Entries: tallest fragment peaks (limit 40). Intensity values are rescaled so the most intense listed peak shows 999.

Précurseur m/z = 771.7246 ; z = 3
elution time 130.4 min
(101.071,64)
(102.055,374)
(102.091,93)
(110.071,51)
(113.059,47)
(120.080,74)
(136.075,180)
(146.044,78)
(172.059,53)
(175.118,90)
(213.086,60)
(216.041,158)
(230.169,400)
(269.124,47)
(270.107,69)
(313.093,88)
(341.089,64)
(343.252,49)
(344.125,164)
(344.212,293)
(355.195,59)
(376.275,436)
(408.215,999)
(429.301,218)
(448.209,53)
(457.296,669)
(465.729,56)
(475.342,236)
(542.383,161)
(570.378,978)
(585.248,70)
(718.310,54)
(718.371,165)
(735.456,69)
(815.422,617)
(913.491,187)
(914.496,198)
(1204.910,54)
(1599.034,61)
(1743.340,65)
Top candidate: (tmt)-NLVPM(ox)DPNGLSDPY(ph)VK(tmt), fairly high, 90%
Mods: a TMT 6/10/11-plex tag on the N-terminus, oxidation on M5, phosphorylation on Y14 and a TMT 6/10/11-plex tag on K16 | Calculated mass: 2312.1529 Da | Precursor mass error: -0.4 ppm | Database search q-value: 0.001 | Source protein: Protein kinase C beta type (Prkcb, P68404) | Protein positions: 182-197 | Measured neutral mass: 2312.152 Da | Stretches of unproven order: V3-S11
Assignments:
* 376.275 = y1+
* 475.342 = y2+
* 718.371 = y3+
* 815.422 = y4+
* 408.215 = y4++
* 465.729 = y5++
* 344.212 = b1+
* 457.296 = b2+
* 429.301 = a2+
* 213.086 = int. DP
* 269.124 = int. PNG
* 313.093 = int. PY(ph)-CO
* 341.089 = int. PY(ph)
* 136.075 = imm. Y
* 216.041 = imm. Y(ph)
* 230.169 = whole tag

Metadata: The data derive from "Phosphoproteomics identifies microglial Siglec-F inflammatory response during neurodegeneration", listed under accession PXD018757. The material is from Mus musculus. Digestion protease: trypsin. Fragmentation method: HCD.